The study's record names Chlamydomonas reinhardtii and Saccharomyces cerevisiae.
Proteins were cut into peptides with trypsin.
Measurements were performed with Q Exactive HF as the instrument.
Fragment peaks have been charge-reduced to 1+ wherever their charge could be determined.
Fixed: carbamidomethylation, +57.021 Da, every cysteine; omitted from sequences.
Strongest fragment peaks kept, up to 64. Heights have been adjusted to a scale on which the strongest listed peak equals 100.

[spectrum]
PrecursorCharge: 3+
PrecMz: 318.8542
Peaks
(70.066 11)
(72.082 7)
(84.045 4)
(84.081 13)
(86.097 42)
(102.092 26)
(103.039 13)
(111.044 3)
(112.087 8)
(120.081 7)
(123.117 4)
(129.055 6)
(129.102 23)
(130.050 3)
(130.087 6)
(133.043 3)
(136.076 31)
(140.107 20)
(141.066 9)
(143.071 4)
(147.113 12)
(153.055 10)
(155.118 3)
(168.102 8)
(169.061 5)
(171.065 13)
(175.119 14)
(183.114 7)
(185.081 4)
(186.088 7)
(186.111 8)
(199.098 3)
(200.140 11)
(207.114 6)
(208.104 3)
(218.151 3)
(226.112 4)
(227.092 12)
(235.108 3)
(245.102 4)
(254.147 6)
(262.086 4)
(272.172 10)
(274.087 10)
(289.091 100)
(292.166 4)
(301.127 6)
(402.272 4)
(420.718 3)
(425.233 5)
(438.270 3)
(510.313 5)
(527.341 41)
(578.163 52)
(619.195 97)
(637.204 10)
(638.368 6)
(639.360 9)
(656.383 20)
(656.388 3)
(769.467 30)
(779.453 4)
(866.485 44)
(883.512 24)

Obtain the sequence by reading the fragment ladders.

For precursor m/z 318.8542 and charge 3+: neutral mass 953.541 Da.

We read the y series from the C-terminus, starting from water plus a proton (19.018):
y1 175.119: +156.101 = R
y2 272.172: +97.053 = P
y4 527.341: +255.169 = a gap (could be R + V, in either order)
y5 656.383: +129.042 = E
y6 769.467: +113.084 = L/I
y7 883.512: +114.045 = N
Mass difference, last y ion to MH+: 71.04 = A

These steps get as far as ANLE<255.169>PR, leaving the gaps open. Read L as L or I.

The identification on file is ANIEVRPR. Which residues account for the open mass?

VR accounts for the 255.169 gap (calc. 255.170).
Whole peptide: calculated 953.541 Da, measured 953.541.

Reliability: 99%
Identified fragments: y7-NH3 = 866.485, L/I immonium = 86.097, y4 = 527.341, y6 = 769.467, y7 = 883.512, y5 = 656.383, y1 = 175.119, P immonium = 70.066, y2 = 272.172, y5-NH3 = 639.360, R-NH3 immonium = 112.087, V immonium = 72.082, b2 = 186.088, y5-H2O = 638.368, b2-NH3 = 169.061, y4-NH3 = 510.313, E-H2O immonium = 84.045